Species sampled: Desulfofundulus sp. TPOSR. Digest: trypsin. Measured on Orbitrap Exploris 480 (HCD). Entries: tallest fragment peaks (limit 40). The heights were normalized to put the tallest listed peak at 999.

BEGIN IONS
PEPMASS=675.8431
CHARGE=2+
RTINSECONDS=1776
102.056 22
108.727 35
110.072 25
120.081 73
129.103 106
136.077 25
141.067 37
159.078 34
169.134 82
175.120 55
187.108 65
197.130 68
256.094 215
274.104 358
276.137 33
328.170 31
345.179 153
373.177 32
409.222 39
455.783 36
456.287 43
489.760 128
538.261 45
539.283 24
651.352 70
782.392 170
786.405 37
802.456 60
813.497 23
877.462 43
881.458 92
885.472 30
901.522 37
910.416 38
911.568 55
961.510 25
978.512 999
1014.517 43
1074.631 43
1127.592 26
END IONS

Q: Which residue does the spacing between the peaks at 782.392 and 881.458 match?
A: The separation is 99.066, consistent with valine (V) at residue mass 99.068.

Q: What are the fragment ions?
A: 102.056 Imm-E; 136.077 Imm-Y; 141.067 b2-H2O; 159.078 b2; 169.134 int(VP-CO); 175.120 y1; 197.130 int(VP); 256.094 b3-H2O; 274.104 b3; 328.170 int(PVM); 345.179 a4; 373.177 b4; 409.222 y3; 489.760 y8++; 538.261 y4; 651.352 y5; 782.392 y6; 881.458 y7; 978.512 y8

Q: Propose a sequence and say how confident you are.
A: ASN[Deamidated]VPVMLEAYR 99%

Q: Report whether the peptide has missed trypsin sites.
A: None were missed.